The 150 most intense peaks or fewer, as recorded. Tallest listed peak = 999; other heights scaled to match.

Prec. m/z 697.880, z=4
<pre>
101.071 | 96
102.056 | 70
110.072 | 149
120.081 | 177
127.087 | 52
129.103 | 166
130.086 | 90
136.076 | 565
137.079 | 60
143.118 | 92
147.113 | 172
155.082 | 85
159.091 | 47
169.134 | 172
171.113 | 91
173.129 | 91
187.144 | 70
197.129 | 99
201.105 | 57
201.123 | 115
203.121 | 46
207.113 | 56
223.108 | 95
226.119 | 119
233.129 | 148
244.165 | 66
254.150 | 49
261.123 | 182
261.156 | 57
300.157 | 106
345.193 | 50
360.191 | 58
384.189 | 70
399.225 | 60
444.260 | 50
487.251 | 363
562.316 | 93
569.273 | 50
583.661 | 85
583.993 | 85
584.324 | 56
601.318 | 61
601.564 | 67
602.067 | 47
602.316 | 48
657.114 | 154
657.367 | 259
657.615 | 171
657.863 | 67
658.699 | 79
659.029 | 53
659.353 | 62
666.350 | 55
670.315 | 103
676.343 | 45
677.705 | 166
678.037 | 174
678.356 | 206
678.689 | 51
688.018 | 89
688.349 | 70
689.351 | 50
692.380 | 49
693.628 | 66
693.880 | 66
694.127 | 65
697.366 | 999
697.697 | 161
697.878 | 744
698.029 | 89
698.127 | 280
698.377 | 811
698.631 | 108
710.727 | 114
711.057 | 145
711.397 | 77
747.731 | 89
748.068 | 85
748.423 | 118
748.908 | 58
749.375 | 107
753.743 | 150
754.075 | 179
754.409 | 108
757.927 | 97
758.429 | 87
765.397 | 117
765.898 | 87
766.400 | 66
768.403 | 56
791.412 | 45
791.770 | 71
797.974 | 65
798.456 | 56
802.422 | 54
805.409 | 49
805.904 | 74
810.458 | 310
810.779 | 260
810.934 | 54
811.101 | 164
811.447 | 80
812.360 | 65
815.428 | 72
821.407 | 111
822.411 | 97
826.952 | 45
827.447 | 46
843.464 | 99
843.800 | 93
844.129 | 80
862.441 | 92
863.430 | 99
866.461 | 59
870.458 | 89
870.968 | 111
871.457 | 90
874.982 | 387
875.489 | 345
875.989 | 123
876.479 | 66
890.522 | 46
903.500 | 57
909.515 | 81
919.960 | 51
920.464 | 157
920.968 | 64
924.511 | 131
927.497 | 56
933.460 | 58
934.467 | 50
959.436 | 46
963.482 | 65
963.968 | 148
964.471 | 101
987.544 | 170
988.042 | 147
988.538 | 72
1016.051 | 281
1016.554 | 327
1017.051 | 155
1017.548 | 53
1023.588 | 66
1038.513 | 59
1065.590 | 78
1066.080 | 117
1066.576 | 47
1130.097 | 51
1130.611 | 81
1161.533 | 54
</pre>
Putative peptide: YPVGIEVGPQPHGVLRADILDQMRK
Estimated confidence: almost certain, 99%
Modified residues: none
Elemental formula: C124H202N36O35S
Calculated mass: 2787.4854 Da
Share of listed intensity explained: 53%
Species: Mus musculus
Neutral mass: 2787.491 Da
Fragment ions: 147.113 [y1] | 562.316 [y4] | 903.500 [y7] | 757.927 [y13^2] | 874.982 [y15^2] | 583.661 [y15^3] | 987.544 [y17^2] | 658.699 [y17^3] | 1016.051 [y18^2] | 677.705 [y18^3] | 1065.590 [y19^2] | 710.727 [y19^3] | 1130.097 [y20^2] | 753.743 [y20^3] | 810.458 [y22^3] | 843.464 [y23^3] | 657.114 [y24^4] | 261.123 [b2] | 360.191 [b3] | 659.353 [b6] | 815.428 [b8] | 666.350 [b13^2] | 129.103 [y1-H2O] | 130.086 [y1-NH3] | 748.908 [y13-H2O^2] | 866.461 [y15-NH3^2] | 233.129 [a2] | 693.628 [parent-NH3^4] | 697.878 [parent^4] | 254.150 [internal PVG] | 300.157 [internal GIE] | 399.225 [internal VGIE] | 101.071 [Q immonium] | 102.056 [E immonium] | 110.072 [H immonium] | 136.076 [Y immonium] | 137.079 [Y immonium 13C] | 583.993 [y15^3 13C] | 584.324 [y15^3 13C2] | 657.367 [y24^4 13C] | 657.615 [y24^4 13C2] | 657.863 [y24^4 13C3] | 659.029 [y17^3 13C] | 678.037 [y18^3 13C] | 693.880 [parent-NH3^4 13C] | 694.127 [parent-NH3^4 13C2] | 698.127 [parent^4 13C] | 698.377 [parent^4 13C2] | 698.631 [parent^4 13C3] | 711.057 [y19^3 13C] | 711.397 [y19^3 13C2] | 754.075 [y20^3 13C] | 754.409 [y20^3 13C2] | 758.429 [y13^2 13C] | 843.800 [y23^3 13C] | 844.129 [y23^3 13C2] | 875.489 [y15^2 13C] | 875.989 [y15^2 13C2] | 988.042 [y17^2 13C] | 988.538 [y17^2 13C2] | 1016.554 [y18^2 13C] | 1017.051 [y18^2 13C2] | 1017.548 [y18^2 13C3]

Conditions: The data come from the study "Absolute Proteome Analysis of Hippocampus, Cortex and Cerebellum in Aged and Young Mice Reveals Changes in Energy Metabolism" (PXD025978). Species sampled: Mus musculus. Experimental condition: strain: C57BL/10J; extract: SDS lysate, MED FASP LysC and trypsin digest. Cleaved with trypsin. Mass spectrometer: Q Exactive HF. Fragmentation method: HCD.